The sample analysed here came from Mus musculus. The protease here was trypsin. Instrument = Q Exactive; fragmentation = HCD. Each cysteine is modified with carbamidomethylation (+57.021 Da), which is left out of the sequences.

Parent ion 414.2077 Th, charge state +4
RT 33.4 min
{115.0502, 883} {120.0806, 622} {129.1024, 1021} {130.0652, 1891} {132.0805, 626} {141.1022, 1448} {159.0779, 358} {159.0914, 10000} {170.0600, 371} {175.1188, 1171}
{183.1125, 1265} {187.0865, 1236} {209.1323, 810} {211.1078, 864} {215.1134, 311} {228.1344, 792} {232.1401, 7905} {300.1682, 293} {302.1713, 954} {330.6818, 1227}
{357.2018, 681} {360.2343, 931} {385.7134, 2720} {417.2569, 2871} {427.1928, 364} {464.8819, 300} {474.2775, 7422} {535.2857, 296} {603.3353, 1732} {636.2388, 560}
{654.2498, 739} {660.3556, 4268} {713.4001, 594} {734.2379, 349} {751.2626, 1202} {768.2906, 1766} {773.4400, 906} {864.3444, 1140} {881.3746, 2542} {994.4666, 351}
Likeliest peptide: LNENHSGELWK[GG]GR [confident]
Precursor error: -0.1 ppm
Backbone bonds with an ion: 6 of 12
From protein: Scaffold protein ILK (Ilk, O55222)
Residues: 199-211
Species: Mus musculus
Precursor neutral mass: 1652.802 Da
Peak annotations: 159.0914 -> Imm-W, 175.1188 -> y(1), 211.1078 -> b(2)-NH3, 215.1134 -> y(2)-NH3, 228.1344 -> b(2), 232.1401 -> y(2), 300.1682 -> internal-LW, 330.6818 -> y(4)(2+), 474.2775 -> y(3), 660.3556 -> y(4), 773.4400 -> y(5), 864.3444 -> b(8)-NH3, 881.3746 -> b(8), 994.4666 -> b(9)